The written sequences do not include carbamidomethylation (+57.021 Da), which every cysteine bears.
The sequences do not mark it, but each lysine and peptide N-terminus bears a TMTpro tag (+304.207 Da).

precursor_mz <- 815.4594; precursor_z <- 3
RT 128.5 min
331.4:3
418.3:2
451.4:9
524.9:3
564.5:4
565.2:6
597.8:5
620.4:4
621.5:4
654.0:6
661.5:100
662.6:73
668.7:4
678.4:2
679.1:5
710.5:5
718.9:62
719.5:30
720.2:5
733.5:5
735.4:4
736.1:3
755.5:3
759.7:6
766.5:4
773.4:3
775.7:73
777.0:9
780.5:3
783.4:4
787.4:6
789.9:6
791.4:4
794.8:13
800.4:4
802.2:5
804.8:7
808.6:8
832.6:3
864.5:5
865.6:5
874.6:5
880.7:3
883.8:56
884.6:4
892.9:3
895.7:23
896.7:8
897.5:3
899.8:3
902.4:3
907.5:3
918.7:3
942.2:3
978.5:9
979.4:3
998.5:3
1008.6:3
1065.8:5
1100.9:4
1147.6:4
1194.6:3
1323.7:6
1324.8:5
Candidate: ELSVMNSEELISFPLK (near certain, 99%)
Error: +1.4 ppm
Cleavages seen: 11 of 15
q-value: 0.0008
Observed mass: 2443.356 Da
Order taken from the database: E1-V4, S7-E8
Identified fragments:
331.4:3 <unassigned>
418.3:2 <unassigned>
451.4:9 <y1>
524.9:3 <unassigned>
564.5:4 <y2>
565.2:6 <unassigned>
597.8:5 <b8++>
620.4:4 <unassigned>
621.5:4 <unassigned>
654.0:6 <unassigned>
661.5:100 <y3>
662.6:73 <unassigned>
668.7:4 <unassigned>
678.4:2 <unassigned>
679.1:5 <unassigned>
710.5:5 <unassigned>
718.9:62 <b10++>
719.5:30 <unassigned>
720.2:5 <unassigned>
733.5:5 <b4>
735.4:4 <unassigned>
736.1:3 <unassigned>
755.5:3 <unassigned>
759.7:6 <unassigned>
766.5:4 <unassigned>
773.4:3 <unassigned>
775.7:73 <b11++>
777.0:9 <unassigned>
780.5:3 <unassigned>
783.4:4 <unassigned>
787.4:6 <unassigned>
789.9:6 <unassigned>
791.4:4 <unassigned>
794.8:13 <unassigned>
800.4:4 <unassigned>
802.2:5 <unassigned>
804.8:7 <unassigned>
808.6:8 <y4>
832.6:3 <unassigned>
864.5:5 <b5>
865.6:5 <unassigned>
874.6:5 <unassigned>
880.7:3 <unassigned>
883.8:56 <b13-H2O++>
884.6:4 <unassigned>
892.9:3 <unassigned>
895.7:23 <y5>
896.7:8 <y5 iso1>
897.5:3 <unassigned>
899.8:3 <unassigned>
902.4:3 <unassigned>
907.5:3 <unassigned>
918.7:3 <unassigned>
942.2:3 <unassigned>
978.5:9 <b6>
979.4:3 <b6 iso1>
998.5:3 <unassigned>
1008.6:3 <y6>
1065.8:5 <unassigned>
1100.9:4 <unassigned>
1147.6:4 <unassigned>
1194.6:3 <b8>
1323.7:6 <b9>
1324.8:5 <b9 iso1>

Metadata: Biological source: Mus musculus. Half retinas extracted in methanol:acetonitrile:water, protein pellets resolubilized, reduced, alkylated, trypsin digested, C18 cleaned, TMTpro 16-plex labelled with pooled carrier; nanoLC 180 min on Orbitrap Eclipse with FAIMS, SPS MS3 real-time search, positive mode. Recorded for this sample: material: retina; mixed conditions: nine mouse strains at 4, 12 and 18 months, both sexes, plus pooled carrier channel. Peptides were produced with trypsin as the protease. Recorded with CID fragmentation (instrument: Orbitrap Eclipse). Fragment tolerance: 0.5 m/z.